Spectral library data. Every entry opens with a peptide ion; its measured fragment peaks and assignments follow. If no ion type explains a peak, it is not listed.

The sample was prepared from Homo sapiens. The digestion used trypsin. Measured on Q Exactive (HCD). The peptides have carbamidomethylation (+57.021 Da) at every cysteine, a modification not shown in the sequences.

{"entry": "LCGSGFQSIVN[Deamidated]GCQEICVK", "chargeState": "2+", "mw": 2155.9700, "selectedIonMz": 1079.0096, "MZ": [246.19, 274.12, 331.15, 406.22, 519.31, 594.28, 622.28, 630.32, 648.35, 776.40, 819.37, 837.38, 936.44, 950.47, 993.46, 1070.00, 1108.49, 1207.56, 1320.63, 1407.68, 1518.72, 1535.73, 1739.81, 1883.86], "intensity": [9, 20, 10, 50, 23, 15, 10, 12, 12, 10, 9, 12, 10, 14, 60, 11, 70, 100, 37, 68, 22, 28, 13, 13], "ion": ["y2", "b2", "b3", "y3", "y4", "a6", "b6", "y5-H2O", "y5", "y6", "b8-H2O", "b8", "y7", "b9", "y8", "prec-H2O^2", "y9", "y10", "y11", "y12", "y13-NH3", "y13", "y15", "y17"]}
P(correct): 98%

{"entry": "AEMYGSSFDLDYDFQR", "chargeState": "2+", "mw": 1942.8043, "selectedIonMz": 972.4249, "MZ": [136.08, 173.09, 175.12, 201.09, 332.13, 352.14, 450.26, 565.28, 728.34, 843.38, 956.46, 1071.49, 1218.57, 1305.59, 1392.61, 1431.62, 1449.62], "intensity": [31, 19, 21, 84, 38, 8, 34, 16, 52, 41, 41, 45, 40, 49, 43, 11, 100], "ion": ["immonium Y", "a2", "y1", "b2", "b3", "internal MYG", "y3", "y4", "y5", "y6", "y7", "y8", "y9", "y10", "y11", "y12-H2O", "y12"]}
P(correct): 99%

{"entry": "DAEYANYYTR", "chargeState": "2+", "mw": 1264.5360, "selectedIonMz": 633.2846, "MZ": [88.04, 102.06, 136.08, 159.08, 173.10, 175.12, 187.07, 201.09, 247.11, 265.12, 276.17, 288.12, 439.24, 602.30, 699.32, 770.35, 787.38, 950.45, 1079.49], "intensity": [14, 38, 49, 82, 8, 41, 100, 7, 10, 13, 23, 7, 20, 24, 7, 7, 85, 71, 19], "ion": ["a1", "immonium E", "immonium Y", "a2", "internal AE-CO", "y1", "b2", "internal AE", "internal YT-H2O", "internal YT", "y2", "a3", "y3", "y4", "y5-NH3", "y6-NH3", "y6", "y7", "y8"]}
P(correct): 99%

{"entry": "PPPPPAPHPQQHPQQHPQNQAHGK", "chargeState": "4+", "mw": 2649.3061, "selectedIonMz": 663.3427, "MZ": [195.12, 204.14, 226.12, 341.20, 363.21, 440.23, 491.24, 500.27, 557.31, 590.55, 590.80, 597.32, 614.82, 615.06, 620.64, 639.08, 639.33, 654.32, 685.35, 698.68, 699.01, 753.87, 754.71, 770.72, 787.06, 791.43, 809.39, 819.41, 851.76, 879.45, 930.46, 990.49, 1016.48, 1131.55, 1180.07, 1369.65], "intensity": [31, 20, 8, 11, 12, 32, 8, 7, 8, 36, 37, 13, 45, 61, 45, 54, 71, 12, 36, 7, 13, 9, 34, 6, 100, 18, 9, 87, 18, 45, 29, 7, 7, 16, 7, 8], "ion": ["b2", "y2", "internal PQ", "y3", "internal PPPA", "y8^2", "internal HPQQ", "b10-NH3^2", "b6", "y21^4", "y21^4 iso1", "internal PPPAPH", "y22^4", "y22^4 iso1", "y16^3", "y23^4", "y23^4 iso1", "y6", "y12^2", "y18^3", "y18^3 iso1", "b14^2", "y20^3", "b21^3", "y21^3", "b8", "b15-NH3^2", "y22^3", "y23^3", "y8", "y16^2", "b18-NH3^2", "y9", "y20^2", "y21^2", "y12"]}
P(correct): 99%

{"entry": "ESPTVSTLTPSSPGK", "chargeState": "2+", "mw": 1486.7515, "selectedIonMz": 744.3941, "MZ": [129.10, 147.12, 280.17, 298.18, 301.19, 385.22, 388.23, 397.17, 496.25, 572.31, 601.30, 636.36, 673.36, 786.45, 887.49, 974.53, 1073.60, 1174.63], "intensity": [25, 11, 18, 7, 37, 8, 7, 24, 18, 53, 7, 19, 30, 17, 21, 100, 20, 12], "ion": ["y1-H2O", "y1", "internal PTV-H2O", "internal PTV", "y3", "y8-NH3^2", "y4", "b4-H2O", "b5-H2O", "y6", "b6", "y13^2", "y7", "y8", "y9", "y10", "y11", "y12"]}
P(correct): 99%